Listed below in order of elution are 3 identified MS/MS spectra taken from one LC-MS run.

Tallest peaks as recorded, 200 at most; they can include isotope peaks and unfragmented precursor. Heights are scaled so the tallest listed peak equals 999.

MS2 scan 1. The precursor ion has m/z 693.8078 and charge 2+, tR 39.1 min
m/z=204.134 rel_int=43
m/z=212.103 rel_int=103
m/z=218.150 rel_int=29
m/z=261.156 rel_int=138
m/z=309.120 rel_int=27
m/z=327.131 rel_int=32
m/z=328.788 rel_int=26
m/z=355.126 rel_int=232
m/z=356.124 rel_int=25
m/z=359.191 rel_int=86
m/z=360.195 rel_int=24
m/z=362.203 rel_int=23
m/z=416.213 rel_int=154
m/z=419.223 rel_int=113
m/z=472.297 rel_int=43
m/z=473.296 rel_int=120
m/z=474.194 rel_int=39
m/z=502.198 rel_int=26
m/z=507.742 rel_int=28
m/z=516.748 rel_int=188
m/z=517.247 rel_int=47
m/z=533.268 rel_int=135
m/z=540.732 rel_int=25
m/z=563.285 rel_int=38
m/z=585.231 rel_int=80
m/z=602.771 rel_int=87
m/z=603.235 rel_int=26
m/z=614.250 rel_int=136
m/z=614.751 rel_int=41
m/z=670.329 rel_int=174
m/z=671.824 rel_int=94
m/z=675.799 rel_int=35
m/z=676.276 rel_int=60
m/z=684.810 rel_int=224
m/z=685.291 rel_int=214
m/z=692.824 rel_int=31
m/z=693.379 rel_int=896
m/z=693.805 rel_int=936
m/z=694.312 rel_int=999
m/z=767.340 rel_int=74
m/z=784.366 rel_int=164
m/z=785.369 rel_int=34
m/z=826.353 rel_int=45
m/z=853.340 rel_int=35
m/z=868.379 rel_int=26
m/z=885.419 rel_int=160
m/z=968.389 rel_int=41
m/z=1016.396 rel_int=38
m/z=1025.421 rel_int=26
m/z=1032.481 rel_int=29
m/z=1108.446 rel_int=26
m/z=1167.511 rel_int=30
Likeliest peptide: (pyro)-QAGDFTNHNGTGGK, firm, 99%
Mods: cyclisation to pyroglutamate on the N-terminus | Backbone bonds with an ion: 10 of 13 | Stretches of unproven order: Q1-A2, G3-D4, G13-K14
Matched peaks: 204.13 y2, 261.16 y3, 362.20 y4, 419.22 y5, 533.27 y6, 670.33 y7, 784.37 y8, 885.42 y9, 1032.48 y10, 516.75 y10(2+), 602.77 y12(2+), 355.13 b4, 502.20 b5, 603.24 b6, 968.39 b9, 1025.42 b10, 767.34 y8-NH3, 868.38 y9-NH3, 507.74 y10-H2O(2+), 585.23 b6-H2O, 1108.45 b11-H2O, 212.10 a3, 327.13 a4, 684.81 prec-H2O(2+), 685.29 prec-NH3(2+), 693.81 prec(2+), 517.25 y10(2+)+i, 694.31 prec(2+)+i, 785.37 y8+i

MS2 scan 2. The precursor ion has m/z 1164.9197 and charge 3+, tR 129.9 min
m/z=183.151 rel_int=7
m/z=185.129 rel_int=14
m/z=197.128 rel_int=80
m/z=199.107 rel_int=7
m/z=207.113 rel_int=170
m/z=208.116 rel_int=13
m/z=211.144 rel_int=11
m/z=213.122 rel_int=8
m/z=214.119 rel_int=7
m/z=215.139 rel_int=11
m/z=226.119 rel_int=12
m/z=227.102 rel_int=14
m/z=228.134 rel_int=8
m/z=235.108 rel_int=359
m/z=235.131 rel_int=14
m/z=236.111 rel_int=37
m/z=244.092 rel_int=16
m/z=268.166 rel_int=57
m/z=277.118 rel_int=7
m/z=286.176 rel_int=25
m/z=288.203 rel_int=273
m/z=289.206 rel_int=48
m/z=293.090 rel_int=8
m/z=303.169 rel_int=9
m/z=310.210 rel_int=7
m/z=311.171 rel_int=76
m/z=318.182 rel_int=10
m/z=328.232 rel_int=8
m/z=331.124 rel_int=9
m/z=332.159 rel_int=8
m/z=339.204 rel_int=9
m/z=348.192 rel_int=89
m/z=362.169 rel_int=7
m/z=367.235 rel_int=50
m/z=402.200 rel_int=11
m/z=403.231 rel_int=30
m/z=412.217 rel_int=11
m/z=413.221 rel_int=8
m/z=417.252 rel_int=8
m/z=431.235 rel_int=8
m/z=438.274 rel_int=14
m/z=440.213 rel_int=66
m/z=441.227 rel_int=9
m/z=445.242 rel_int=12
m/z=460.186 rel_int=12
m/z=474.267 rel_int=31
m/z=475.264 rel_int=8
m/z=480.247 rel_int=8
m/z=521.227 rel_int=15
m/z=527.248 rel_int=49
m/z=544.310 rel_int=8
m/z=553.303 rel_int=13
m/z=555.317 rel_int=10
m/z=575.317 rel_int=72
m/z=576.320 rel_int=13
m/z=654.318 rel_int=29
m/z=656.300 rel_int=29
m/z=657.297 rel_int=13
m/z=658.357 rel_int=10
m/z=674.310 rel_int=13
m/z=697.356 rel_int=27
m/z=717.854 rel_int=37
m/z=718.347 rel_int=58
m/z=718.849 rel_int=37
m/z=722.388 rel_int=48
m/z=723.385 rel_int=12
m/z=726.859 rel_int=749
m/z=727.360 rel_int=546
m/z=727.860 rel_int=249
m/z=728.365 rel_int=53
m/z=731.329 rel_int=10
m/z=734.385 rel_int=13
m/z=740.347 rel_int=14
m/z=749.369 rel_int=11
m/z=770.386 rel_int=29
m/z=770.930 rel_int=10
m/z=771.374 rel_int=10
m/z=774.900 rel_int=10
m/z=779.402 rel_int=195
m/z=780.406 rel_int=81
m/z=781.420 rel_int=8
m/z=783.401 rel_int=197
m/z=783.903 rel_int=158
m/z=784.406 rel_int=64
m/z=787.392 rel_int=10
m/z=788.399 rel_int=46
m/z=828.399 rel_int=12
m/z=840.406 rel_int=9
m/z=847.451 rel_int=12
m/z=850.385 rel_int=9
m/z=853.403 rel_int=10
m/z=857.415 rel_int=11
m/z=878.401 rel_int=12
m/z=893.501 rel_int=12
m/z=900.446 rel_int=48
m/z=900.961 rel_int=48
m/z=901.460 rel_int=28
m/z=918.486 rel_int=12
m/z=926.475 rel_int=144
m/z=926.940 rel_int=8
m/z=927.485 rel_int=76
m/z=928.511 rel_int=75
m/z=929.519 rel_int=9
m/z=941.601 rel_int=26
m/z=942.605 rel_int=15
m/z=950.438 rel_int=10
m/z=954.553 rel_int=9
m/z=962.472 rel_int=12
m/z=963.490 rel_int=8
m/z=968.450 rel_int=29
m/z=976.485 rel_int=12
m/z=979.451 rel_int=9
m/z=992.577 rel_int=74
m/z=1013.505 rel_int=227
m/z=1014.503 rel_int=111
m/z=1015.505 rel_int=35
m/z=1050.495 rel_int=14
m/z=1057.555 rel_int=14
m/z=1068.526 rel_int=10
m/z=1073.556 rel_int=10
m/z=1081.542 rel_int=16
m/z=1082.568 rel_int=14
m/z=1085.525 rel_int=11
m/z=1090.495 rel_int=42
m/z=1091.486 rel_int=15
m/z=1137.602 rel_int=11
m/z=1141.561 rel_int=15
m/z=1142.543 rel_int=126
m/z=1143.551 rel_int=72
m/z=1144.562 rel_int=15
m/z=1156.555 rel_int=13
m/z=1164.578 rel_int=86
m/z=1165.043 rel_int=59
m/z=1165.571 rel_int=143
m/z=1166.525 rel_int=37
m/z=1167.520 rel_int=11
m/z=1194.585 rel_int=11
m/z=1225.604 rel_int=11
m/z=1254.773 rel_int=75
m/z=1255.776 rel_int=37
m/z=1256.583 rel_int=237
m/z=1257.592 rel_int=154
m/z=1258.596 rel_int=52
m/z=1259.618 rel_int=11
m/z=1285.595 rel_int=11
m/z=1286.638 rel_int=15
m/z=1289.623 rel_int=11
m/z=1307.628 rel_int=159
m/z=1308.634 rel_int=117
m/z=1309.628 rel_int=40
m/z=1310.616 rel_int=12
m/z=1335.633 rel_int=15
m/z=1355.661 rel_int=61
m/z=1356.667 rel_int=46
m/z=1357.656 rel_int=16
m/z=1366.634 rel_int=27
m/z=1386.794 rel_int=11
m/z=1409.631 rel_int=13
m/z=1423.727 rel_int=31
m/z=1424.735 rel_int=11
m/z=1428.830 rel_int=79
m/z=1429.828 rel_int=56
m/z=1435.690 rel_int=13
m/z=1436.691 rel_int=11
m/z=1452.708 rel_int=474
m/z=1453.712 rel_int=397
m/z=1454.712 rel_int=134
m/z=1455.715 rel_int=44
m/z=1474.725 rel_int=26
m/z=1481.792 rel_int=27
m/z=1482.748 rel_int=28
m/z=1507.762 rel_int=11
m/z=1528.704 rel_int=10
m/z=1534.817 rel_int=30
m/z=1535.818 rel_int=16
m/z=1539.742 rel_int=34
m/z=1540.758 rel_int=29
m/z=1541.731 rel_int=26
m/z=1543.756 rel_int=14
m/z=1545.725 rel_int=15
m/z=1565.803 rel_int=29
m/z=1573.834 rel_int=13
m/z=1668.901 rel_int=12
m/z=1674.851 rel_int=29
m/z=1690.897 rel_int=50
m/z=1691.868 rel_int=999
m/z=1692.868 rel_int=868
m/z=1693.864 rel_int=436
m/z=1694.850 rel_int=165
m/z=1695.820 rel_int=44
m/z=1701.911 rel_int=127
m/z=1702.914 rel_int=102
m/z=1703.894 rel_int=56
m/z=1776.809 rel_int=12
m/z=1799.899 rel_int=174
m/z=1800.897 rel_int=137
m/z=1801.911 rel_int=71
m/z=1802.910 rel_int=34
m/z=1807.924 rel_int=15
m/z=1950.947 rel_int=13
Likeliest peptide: (carb)-FEESQVAGTPMFVVKAYLPVNESFGFTADLR, good, 90%
Mods: carbamylation on the N-terminus | Backbone bonds with an ion: 14 of 30 | Stretches of unproven order: F1-K15, A16-Y17, L30-R31
Matched peaks: 288.20 y2, 403.23 y3, 474.27 y4, 575.32 y5, 722.39 y6, 779.40 y7, 926.48 y8, 1013.51 y9, 1142.54 y10, 1256.58 y11, 1355.66 y12, 1452.71 y13, 726.86 y13(2+), 1565.80 y14, 783.40 y14(2+), 1799.90 y16, 900.45 y16(2+), 1435.69 y13-NH3, 717.85 y13-H2O(2+), 718.35 y13-NH3(2+), 183.15 int LP-CO, 197.13 int PV, 199.11 int TP, 207.11 int AY-CO, 211.14 int LP, 214.12 int VN, 228.13 int QV, 235.11 int AY, 244.09 int NE, 310.21 int LPV, 311.17 int PVN, 331.12 int NES, 348.19 int AYL, 440.21 int PVNE, 445.24 int AYLP, 527.25 int PVNES, 674.31 int PVNESF, 208.12 int AY-CO+i, 236.11 int AY+i, 289.21 y2+i, 576.32 y5+i, 718.85 y13-NH3(2+)+i, 723.39 y6+i, 727.36 y13(2+)+i, 727.86 y13(2+)+2i, 728.37 y13(2+)+3i, 780.41 y7+i, 783.90 y14(2+)+i, 784.41 y14(2+)+2i, 927.49 y8+i, 1014.50 y9+i, 1015.51 y9+2i, 1143.55 y10+i, 1144.56 y10+2i, 1257.59 y11+i, 1258.60 y11+2i, 1356.67 y12+i, 1436.69 y13-NH3+i, 1453.71 y13+i, 1454.71 y13+2i, 1455.72 y13+3i, 1800.90 y16+i, 1801.91 y16+2i, 1802.91 y16+3i

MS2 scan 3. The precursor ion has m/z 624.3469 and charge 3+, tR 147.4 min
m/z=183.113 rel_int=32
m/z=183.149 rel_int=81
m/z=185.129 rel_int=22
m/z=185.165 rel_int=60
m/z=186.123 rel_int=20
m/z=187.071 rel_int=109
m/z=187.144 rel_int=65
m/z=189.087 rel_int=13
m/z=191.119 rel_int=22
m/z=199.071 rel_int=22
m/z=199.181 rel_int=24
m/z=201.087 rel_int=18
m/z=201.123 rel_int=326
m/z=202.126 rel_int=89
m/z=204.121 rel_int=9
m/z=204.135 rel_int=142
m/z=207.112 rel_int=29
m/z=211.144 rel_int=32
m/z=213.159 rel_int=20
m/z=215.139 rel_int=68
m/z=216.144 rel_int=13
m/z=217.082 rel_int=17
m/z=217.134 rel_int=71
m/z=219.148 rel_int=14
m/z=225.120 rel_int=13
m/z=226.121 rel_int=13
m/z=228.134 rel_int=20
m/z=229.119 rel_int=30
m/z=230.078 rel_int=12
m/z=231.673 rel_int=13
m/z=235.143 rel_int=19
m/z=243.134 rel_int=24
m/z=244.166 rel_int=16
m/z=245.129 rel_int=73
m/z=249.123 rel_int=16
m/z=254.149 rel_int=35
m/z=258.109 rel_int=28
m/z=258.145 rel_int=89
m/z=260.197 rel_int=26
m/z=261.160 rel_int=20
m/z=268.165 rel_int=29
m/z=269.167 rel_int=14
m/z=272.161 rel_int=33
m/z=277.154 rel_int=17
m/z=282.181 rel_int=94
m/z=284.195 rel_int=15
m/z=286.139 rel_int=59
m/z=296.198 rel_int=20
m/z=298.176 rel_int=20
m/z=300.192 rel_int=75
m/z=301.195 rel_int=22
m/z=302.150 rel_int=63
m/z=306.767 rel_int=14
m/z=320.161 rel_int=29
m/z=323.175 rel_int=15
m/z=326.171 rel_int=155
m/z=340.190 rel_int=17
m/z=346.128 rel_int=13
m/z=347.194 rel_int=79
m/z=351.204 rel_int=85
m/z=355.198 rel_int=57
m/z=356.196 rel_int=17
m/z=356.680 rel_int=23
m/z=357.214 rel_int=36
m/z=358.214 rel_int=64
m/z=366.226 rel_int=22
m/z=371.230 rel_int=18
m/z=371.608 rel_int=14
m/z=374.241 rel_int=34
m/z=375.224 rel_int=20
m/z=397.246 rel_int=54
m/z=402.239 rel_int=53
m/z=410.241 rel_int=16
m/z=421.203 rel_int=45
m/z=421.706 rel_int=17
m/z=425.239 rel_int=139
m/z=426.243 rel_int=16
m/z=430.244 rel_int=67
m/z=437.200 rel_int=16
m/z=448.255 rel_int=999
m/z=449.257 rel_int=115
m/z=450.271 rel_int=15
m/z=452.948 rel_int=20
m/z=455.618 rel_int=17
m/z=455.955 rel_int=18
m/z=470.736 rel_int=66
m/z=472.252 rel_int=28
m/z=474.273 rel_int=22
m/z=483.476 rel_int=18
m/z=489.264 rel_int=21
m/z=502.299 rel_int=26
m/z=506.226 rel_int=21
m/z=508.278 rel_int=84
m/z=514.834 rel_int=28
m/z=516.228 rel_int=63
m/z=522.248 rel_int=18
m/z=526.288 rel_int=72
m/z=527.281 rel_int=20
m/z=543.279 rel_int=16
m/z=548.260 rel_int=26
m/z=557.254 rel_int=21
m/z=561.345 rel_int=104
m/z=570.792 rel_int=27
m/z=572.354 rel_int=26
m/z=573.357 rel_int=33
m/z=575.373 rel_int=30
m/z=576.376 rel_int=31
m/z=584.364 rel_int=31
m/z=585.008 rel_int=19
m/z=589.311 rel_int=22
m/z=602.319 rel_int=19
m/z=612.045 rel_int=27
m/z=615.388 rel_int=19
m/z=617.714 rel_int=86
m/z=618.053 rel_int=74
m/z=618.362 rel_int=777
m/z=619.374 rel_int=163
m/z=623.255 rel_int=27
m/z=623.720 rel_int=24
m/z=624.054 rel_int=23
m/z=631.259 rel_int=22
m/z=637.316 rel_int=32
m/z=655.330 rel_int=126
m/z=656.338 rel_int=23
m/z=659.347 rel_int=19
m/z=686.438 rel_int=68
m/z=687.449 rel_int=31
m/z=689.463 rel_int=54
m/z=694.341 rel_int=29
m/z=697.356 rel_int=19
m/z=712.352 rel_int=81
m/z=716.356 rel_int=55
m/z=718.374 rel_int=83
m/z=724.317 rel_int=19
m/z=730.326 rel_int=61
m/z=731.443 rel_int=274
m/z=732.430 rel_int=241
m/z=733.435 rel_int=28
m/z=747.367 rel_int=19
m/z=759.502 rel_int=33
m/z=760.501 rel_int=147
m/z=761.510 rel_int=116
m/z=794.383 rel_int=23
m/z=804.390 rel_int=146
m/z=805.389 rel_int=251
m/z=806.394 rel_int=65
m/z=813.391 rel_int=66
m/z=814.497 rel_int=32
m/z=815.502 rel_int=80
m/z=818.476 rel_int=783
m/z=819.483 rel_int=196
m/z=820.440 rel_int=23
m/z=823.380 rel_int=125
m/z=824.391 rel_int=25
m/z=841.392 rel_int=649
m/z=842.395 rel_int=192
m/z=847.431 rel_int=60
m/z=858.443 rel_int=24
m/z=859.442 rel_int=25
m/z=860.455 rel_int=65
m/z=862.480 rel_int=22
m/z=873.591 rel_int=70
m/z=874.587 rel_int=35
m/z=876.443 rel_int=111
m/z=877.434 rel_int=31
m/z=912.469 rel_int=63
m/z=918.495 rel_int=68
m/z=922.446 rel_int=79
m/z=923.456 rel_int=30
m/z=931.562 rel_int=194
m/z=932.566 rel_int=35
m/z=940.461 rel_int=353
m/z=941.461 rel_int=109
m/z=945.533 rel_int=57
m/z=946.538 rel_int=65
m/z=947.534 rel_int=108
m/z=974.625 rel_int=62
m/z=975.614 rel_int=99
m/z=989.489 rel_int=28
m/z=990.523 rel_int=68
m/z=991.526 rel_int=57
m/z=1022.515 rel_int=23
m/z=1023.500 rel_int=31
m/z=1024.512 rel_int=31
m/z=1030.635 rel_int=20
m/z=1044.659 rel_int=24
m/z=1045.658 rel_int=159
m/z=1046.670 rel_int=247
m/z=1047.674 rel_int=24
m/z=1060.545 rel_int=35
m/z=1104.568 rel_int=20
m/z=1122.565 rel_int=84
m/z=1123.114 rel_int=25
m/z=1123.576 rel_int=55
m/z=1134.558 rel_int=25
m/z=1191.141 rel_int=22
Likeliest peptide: PIDVTEGEVISLGLPFGK, firm, 99%
Mods: none | Backbone bonds with an ion: 15 of 17 | Stretches of unproven order: P1-I2, G17-K18
Matched peaks: 204.14 y2, 351.20 y3, 448.26 y4, 561.35 y5, 618.36 y6, 731.44 y7, 366.23 y7(2+), 818.48 y8, 931.56 y9, 1030.64 y10, 211.14 b2, 326.17 b3, 425.24 b4, 526.29 b5, 655.33 b6, 712.35 b7, 841.39 b8, 940.46 b9, 186.12 y2-H2O, 430.24 y4-H2O, 508.28 b5-H2O, 637.32 b6-H2O, 694.34 b7-H2O, 823.38 b8-H2O, 922.45 b9-H2O, 1122.57 b11-H2O, 183.15 a2, 298.18 a3, 397.25 a4, 912.47 a9, 183.11 int VT-H2O, 185.17 int VI-CO, 187.07 int EG, 201.12 int VT, 213.16 int VI, 217.13 int PF-CO, 229.12 int ID, 245.13 int PF, 258.15 int SLG, 268.17 int GLP, 282.18 int VIS-H2O, 284.20 int LGL, 286.14 int GEV, 300.19 int VIS, 302.15 int PFG, 358.21 int LPF, 371.23 int ISLG, 202.13 int VT+i, 301.20 int VIS+i, 426.24 b4+i, 449.26 y4+i, 656.34 b6+i, 819.48 y8+i, 824.39 b8-H2O+i, 842.40 b8+i, 923.46 b9-H2O+i, 932.57 y9+i, 941.46 b9+i, 1123.58 b11-H2O+i

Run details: Derived from Homo sapiens. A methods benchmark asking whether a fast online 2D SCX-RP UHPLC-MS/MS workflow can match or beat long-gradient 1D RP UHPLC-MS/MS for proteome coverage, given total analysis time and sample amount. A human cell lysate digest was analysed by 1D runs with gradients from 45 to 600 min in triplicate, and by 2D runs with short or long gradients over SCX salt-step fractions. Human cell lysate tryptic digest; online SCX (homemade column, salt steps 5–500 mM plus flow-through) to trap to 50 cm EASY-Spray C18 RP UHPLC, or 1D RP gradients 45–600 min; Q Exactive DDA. Recorded for this sample: run type: fraction series; material: cell lysate tryptic digest; method: 2D SCX-RP UHPLC-MS/MS, long gradients; fraction: SCX 20 mM salt step. Which fragmentation method? HCD.